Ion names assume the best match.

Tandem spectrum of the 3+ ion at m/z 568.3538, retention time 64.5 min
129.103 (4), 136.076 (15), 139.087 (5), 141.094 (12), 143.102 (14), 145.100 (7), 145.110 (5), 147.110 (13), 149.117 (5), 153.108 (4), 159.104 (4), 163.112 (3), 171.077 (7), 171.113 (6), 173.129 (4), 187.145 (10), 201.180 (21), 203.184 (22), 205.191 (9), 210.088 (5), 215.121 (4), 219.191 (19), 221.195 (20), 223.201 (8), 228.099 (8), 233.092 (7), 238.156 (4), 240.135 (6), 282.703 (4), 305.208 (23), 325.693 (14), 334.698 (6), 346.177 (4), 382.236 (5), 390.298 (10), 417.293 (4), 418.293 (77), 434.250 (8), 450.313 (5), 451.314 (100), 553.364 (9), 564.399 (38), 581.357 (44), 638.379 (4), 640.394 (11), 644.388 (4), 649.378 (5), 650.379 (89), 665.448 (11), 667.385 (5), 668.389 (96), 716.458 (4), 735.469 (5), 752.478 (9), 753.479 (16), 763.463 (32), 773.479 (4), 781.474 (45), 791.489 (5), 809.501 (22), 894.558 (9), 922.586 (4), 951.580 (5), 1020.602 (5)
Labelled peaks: 451.31 y1 +K(itraq8), 564.40 y2 +L, 282.70 y2^2+, 665.45 y3 +T, 752.48 y4 +S, 809.50 y5 +G, 922.59 y6 +L, 418.29 b1 +(itraq8)-L, 581.36 b2 +Y, 668.39 b3 +S, 781.47 b4 +I, 894.56 b5 +L, 951.58 b6 +G, 791.49 y5-18, 650.38 b3-18, 763.46 b4-18, 1020.60 b7-18, 390.30 a1, 553.36 a2, 640.39 a3, 753.48 a4, 171.11 internal LG, 136.08 Imm-Y
Peptide call: (itraq8)-LYSILGSTLK(itraq8) (99%)
Calculated mass: 1702.0490 Da
Error: -5.5 ppm
Intensity explained: 67%
Cleavages seen: 9 of 9
Neutral mass: 1702.040 Da

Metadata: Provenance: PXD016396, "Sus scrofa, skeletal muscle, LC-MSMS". Sample organism: Sus scrofa domesticus. Muscle lysed in SDS/urea buffer with PMSF, reduced with TCEP, alkylated with iodoacetamide, trypsin digested, iTRAQ 8-plex labelled, pooled and fractionated; nano-LC-MS/MS on an Orbitrap instrument. The sample: run type: fraction series; strain: Duroc x Landrace x Large White crossbred; material: longissimus dorsi skeletal muscle; multiplexed diets: control (1.31% lysine), lysine deficiency (0.83% lysine), lysine rescue, pooled reference; fraction: 14. The proteins underwent trypsin digestion. Precursors were fragmented using HCD; instrument: Orbitrap Fusion.